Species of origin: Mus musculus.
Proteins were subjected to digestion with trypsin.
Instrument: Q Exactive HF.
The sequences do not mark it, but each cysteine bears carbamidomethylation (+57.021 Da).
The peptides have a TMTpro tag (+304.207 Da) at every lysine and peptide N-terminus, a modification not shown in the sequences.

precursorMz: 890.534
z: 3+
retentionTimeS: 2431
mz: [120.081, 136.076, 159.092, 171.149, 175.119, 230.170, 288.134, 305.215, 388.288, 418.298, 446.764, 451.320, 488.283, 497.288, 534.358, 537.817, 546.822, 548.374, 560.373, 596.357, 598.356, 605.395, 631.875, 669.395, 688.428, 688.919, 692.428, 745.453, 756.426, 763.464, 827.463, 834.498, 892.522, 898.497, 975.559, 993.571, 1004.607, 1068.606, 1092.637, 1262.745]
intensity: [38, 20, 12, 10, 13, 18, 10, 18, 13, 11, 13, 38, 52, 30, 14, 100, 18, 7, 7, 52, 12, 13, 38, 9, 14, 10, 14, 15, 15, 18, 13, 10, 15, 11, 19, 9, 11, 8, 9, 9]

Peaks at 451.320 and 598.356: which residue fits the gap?
A difference of 147.036 is observed; it matches methionine (M) with oxidation, residue mass 147.035.

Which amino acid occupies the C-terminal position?
K, that is, lysine.

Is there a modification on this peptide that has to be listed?
Yes, the peptide has oxidation on M20.

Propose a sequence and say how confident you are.
1. IAAQGFTVVAILLGLAASAM[Oxidation]K (0.99)

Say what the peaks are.
* 451.320 = y1 +K
* 598.356 = y2 +M[Oxidation]
* 669.395 = y3 +A
* 756.426 = y4 +S
* 827.463 = y5 +A
* 898.497 = y6 +A
* 1068.606 = y8 +GL
* 418.298 = b1 +I
* 560.373 = b3 +AA
* 688.428 = b4 +Q
* 745.453 = b5 +G
* 892.522 = b6 +F
* 993.571 = b7 +T
* 1092.637 = b8 +V
* 1262.745 = b10 +VA
* 534.358 = y2-CH4SO
* 605.395 = y3-CH4SO
* 692.428 = y4-CH4SO
* 763.464 = y5-CH4SO
* 834.498 = y6-CH4SO
* 497.288 = y7-H2O++
* 1004.607 = y8-CH4SO
* 975.559 = b7-H2O
* 120.081 = Imm-F
* 305.215 = intact tag

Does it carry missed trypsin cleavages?
The peptide contains none.

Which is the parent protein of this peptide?
HIG1 domain family member 2A (Higd2a, Q9CQJ1), residues 83 to 103.

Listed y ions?
y1, y2, y3, y4, y5, y6 and y8.

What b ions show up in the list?
b1, b3, b4, b5, b6, b7, b8 and b10.